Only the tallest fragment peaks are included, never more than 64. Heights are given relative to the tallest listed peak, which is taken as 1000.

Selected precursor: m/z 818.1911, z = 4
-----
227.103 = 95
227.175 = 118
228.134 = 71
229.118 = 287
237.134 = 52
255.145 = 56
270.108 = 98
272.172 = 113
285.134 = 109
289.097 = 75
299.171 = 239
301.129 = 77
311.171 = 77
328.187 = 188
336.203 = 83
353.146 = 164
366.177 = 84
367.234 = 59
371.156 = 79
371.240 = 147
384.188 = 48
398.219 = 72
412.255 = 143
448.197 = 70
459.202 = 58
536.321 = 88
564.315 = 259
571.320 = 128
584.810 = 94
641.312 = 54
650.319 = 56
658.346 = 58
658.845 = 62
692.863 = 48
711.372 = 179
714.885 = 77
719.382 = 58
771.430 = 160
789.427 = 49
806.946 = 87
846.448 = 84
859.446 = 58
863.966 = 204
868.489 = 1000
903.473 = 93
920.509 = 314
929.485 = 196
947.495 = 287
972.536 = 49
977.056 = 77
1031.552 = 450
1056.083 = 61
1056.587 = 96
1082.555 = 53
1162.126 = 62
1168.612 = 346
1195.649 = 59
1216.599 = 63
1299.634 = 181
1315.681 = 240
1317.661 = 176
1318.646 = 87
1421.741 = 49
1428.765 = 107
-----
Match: DLVVHPGAGTPDGTILNALLFHYPSIAEVPR
Conf.: 0.99
Modified residues: none; Elemental formula: C150H233N39O43; Theoretical neutral mass: 3268.7244 Da; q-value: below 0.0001; Order not fixed by the main ion series: D1-L2, V4-H5, P6-A8, P11-D12, A18-L19, S25-I26, A27-E28, P30-R31
Labelled peaks:
- 272.172: y2
- 371.240: y3
- 571.320: y5
- 771.430: y7
- 868.489: y8
- 1031.552: y9
- 1168.612: y10
- 584.810: y10^2+
- 1315.681: y11
- 658.346: y11^2+
- 1428.765: y12
- 714.885: y12^2+
- 806.946: y14^2+
- 863.966: y15^2+
- 920.509: y16^2+
- 977.056: y17^2+
- 1056.083: y19^2+
- 1162.126: y21^2+
- 229.118: b2
- 328.187: b3
- 564.315: b5
- 789.427: b8
- 846.448: b9
- 947.495: b10
- 1216.599: b13
- 255.145: y2-NH3
- 929.485: b10-H2O
- 1299.634: b14-H2O
- 650.319: b14-H2O^2+
- 536.321: a5
- 227.175: IL internal
- 228.134: LN internal
- 237.134: VH internal
- 270.108: PDG internal
- 285.134: FH internal
- 299.171: LNA internal
- 301.129: HY internal
- 336.203: VVH internal
- 371.156: GTPD internal
- 384.188: PGAGT internal
- 398.219: LFH internal
- 412.255: ILNA internal
- 448.197: FHY internal
- 658.845: y11^2+ isotope
- 1056.587: y19^2+ isotope

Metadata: Sample from Aliivibrio salmonicida LFI1238. Experimental condition: strain: LFI1238; medium: minimal medium with 1% beta-chitin as sole carbon source; time: mid-exponential phase. Cleaved with trypsin. Acquisition: HCD on Q Exactive.